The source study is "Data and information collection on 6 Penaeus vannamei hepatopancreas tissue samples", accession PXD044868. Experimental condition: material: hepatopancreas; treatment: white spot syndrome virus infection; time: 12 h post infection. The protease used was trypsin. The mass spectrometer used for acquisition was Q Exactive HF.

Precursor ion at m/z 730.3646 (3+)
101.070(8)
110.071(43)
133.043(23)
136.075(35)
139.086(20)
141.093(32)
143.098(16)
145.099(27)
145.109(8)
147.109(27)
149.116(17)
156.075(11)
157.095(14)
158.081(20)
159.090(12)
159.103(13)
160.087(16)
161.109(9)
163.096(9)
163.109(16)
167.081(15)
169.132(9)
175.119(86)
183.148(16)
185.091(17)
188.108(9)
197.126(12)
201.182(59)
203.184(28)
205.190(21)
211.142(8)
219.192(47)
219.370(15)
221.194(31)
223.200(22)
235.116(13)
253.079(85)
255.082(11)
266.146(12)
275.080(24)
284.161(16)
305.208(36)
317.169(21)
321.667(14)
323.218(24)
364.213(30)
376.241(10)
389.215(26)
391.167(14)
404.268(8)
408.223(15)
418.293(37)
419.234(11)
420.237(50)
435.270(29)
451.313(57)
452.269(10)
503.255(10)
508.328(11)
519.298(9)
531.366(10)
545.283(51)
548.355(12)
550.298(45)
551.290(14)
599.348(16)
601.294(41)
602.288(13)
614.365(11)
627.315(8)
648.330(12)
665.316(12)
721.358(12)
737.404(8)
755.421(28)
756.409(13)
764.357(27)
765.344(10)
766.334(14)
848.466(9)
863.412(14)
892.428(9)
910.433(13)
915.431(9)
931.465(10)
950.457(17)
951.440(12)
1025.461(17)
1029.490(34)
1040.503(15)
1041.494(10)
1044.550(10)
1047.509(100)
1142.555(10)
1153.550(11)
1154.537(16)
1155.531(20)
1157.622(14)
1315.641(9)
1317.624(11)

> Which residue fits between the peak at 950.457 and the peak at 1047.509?
Gap: 97.052 | Match: proline (P) | Residue mass: 97.053

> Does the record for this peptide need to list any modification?
Yes, it is modified: carbamidomethylation on C8.

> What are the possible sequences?
HPPVNPIC(cam)NLPSVYPDVDR 99%

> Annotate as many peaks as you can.
1047.509 is y9; 175.119 is y1; 545.283 is b5; 110.071 is immonium H; 601.294 is y5; 136.075 is immonium Y; 1029.490 is b9; 755.421 is b7; 764.357 is y6; 389.215 is y3; 133.043 is immonium C(cam); 950.457 is y8; 284.161 is internal PSV; 408.223 is internal PPVN; 863.412 is y7; 321.667 is b6++; 235.116 is b2; 892.428 is b16-NH3++; 737.404 is b7-H2O

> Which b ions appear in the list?
b2, b5, b6, b7 and b9.